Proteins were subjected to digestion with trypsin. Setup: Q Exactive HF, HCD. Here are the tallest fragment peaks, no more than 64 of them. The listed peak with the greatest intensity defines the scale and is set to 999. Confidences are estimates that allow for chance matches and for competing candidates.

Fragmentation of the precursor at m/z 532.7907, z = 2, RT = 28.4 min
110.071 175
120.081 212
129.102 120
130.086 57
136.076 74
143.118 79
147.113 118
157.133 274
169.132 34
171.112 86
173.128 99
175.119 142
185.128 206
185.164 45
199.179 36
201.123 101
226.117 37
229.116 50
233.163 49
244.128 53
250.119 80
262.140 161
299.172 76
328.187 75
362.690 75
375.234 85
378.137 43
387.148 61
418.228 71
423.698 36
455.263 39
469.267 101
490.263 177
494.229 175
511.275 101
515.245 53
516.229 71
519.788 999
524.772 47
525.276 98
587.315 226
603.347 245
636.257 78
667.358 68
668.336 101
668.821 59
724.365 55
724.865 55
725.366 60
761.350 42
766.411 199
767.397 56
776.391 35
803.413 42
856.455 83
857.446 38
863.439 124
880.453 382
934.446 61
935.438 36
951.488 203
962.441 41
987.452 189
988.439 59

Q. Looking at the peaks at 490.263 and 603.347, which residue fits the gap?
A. Difference 113.084, in line with leucine or isoleucine (L/I) (residue mass 113.084).

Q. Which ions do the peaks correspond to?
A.
  136.076 immonium Y
  157.133 a2
  175.119 y1
  185.128 b2
  299.172 b3
  375.234 y3
  490.263 y4
  603.347 y5
  766.411 y6
  880.453 y7
  951.488 y8

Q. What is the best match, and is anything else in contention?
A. LANYLDTVR (confidence 99%)

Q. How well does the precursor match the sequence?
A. That is an error of +0.6 ppm, since the calculated m/z is 532.7904.

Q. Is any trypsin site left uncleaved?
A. The peptide contains none.